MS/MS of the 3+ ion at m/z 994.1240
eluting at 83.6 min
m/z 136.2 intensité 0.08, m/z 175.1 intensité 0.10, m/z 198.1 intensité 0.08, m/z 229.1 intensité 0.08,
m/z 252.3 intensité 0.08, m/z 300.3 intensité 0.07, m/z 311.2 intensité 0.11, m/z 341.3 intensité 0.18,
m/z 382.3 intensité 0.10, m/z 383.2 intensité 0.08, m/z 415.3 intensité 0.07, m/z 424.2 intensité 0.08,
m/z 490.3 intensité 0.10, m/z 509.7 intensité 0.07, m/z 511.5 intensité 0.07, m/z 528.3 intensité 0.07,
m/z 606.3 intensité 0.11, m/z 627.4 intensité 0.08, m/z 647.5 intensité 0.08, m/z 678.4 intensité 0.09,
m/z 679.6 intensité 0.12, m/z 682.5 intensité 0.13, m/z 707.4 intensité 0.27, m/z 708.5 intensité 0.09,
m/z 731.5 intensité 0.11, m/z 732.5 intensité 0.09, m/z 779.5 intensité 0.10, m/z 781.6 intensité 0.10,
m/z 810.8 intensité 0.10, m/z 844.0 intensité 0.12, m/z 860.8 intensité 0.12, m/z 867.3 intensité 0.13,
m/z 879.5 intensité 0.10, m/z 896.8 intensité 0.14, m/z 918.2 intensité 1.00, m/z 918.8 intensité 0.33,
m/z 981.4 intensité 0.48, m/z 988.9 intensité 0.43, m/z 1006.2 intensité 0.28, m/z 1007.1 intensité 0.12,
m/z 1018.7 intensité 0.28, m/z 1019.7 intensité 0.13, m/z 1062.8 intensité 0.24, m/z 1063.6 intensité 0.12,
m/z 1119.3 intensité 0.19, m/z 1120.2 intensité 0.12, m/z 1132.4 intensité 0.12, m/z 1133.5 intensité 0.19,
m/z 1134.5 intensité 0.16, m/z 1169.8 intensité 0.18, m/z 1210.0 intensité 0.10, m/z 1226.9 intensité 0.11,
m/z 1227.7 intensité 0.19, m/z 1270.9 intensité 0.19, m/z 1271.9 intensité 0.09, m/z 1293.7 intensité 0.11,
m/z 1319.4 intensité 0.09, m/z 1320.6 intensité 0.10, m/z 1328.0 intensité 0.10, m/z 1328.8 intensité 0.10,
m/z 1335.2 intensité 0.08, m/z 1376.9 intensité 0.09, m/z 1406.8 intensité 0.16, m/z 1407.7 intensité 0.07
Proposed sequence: GGNPDSN(deam)TLISDTTTVIC(cam)LDDYHSLDR
Assignment confidence: 0.75
Competing matches: GGNPDSNTLISDTTTVIC(cam)LDDYHSLDR via the M+1 peak, 0.05
Protein: Phosphoribulokinase, chloroplastic (At1g32060, P25697); Location: 83-109; Organism: Arabidopsis thaliana; Observed mass: 2979.350 Da
Ions assigned under the best match:
m/z 136.2 intensité 0.08 imm Y, m/z 175.1 intensité 0.10 y1, m/z 198.1 intensité 0.08 ?, m/z 229.1 intensité 0.08 b3,
m/z 252.3 intensité 0.08 ?, m/z 300.3 intensité 0.07 ?, m/z 311.2 intensité 0.11 ?, m/z 341.3 intensité 0.18 ?,
m/z 382.3 intensité 0.10 ?, m/z 383.2 intensité 0.08 ?, m/z 415.3 intensité 0.07 ?, m/z 424.2 intensité 0.08 b5-17,
m/z 490.3 intensité 0.10 y4, m/z 509.7 intensité 0.07 ?, m/z 511.5 intensité 0.07 ?, m/z 528.3 intensité 0.07 b6,
m/z 606.3 intensité 0.11 ?, m/z 627.4 intensité 0.08 y5, m/z 647.5 intensité 0.08 y10^2, m/z 678.4 intensité 0.09 ?,
m/z 679.6 intensité 0.12 ?, m/z 682.5 intensité 0.13 ?, m/z 707.4 intensité 0.27 ?, m/z 708.5 intensité 0.09 ?,
m/z 731.5 intensité 0.11 ?, m/z 732.5 intensité 0.09 ?, m/z 779.5 intensité 0.10 ?, m/z 781.6 intensité 0.10 ?,
m/z 810.8 intensité 0.10 ?, m/z 844.0 intensité 0.12 ?, m/z 860.8 intensité 0.12 ?, m/z 867.3 intensité 0.13 ?,
m/z 879.5 intensité 0.10 ?, m/z 896.8 intensité 0.14 ?, m/z 918.2 intensité 1.00 y24^3, m/z 918.8 intensité 0.33 ?,
m/z 981.4 intensité 0.48 b19^2, m/z 988.9 intensité 0.43 precursor-17^3, m/z 1006.2 intensité 0.28 y17^2, m/z 1007.1 intensité 0.12 ?,
m/z 1018.7 intensité 0.28 ?, m/z 1019.7 intensité 0.13 ?, m/z 1062.8 intensité 0.24 y18^2, m/z 1063.6 intensité 0.12 ?,
m/z 1119.3 intensité 0.19 y19^2, m/z 1120.2 intensité 0.12 ?, m/z 1132.4 intensité 0.12 ?, m/z 1133.5 intensité 0.19 y9,
m/z 1134.5 intensité 0.16 y9 13C, m/z 1169.8 intensité 0.18 y20^2, m/z 1210.0 intensité 0.10 ?, m/z 1226.9 intensité 0.11 ?,
m/z 1227.7 intensité 0.19 ?, m/z 1270.9 intensité 0.19 y22^2, m/z 1271.9 intensité 0.09 ?, m/z 1293.7 intensité 0.11 y10,
m/z 1319.4 intensité 0.09 ?, m/z 1320.6 intensité 0.10 ?, m/z 1328.0 intensité 0.10 y23^2, m/z 1328.8 intensité 0.10 ?,
m/z 1335.2 intensité 0.08 ?, m/z 1376.9 intensité 0.09 y24^2, m/z 1406.8 intensité 0.16 y11, m/z 1407.7 intensité 0.07 y11 13C

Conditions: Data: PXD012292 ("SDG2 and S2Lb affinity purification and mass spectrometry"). The sample was taken from Arabidopsis thaliana. Experimental condition: material: seedlings; time: 10 days old. The enzyme used for digestion was trypsin. Mass spectrometer: Orbitrap Fusion. Expect fragment mass errors of up to 0.5 m/z.